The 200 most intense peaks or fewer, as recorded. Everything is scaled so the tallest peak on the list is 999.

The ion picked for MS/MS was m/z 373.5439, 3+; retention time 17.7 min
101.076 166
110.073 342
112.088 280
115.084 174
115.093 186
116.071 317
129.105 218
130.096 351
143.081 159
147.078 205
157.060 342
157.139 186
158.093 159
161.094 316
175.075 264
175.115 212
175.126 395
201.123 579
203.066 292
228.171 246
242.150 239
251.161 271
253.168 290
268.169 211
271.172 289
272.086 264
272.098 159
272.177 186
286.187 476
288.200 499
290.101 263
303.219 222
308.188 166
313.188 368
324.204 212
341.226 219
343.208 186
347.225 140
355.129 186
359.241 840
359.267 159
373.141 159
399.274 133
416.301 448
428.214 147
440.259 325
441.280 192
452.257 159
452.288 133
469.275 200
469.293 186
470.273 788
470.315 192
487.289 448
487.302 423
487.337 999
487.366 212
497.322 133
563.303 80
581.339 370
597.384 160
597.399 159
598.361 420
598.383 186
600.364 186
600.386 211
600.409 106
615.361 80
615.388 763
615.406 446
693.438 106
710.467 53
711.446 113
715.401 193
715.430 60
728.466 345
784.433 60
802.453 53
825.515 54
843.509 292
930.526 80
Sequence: TSSDLQALRK (99%)
Modifications: none
Mass error: +0.7 ppm
Intensity explained: 29%
Bond coverage: 7 of 9
Protein match: Coiled-coil domain-containing protein 39 (Ccdc39, Q9D5Y1)
Residues: 321-330
Species: Mus musculus
Stretches of unproven order: T1-S2, R9-K10
Interpreted peaks: y2 = 303.219; y3 = 416.301; y4 = 487.337; y5 = 615.388; y6 = 728.466; y7 = 843.509; y8 = 930.526; y2-NH3 = 286.187; y3-NH3 = 399.274; y4-NH3 = 470.315; y5-NH3 = 598.361; y6-NH3 = 711.446; a2 = 161.094; int(SSD) = 290.101; int(LQA) = 313.188; int(DLQA) = 428.214; int(QALR) = 469.293; Imm-R-NH3 = 112.088

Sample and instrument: The origin of the sample is Mus musculus. Experimental condition: material: testis; genotype: pAcr-EGFP transgenic; extract: anti-GFP immunoprecipitation. The sample was digested using trypsin. Acquisition instrument: TripleTOF 5600.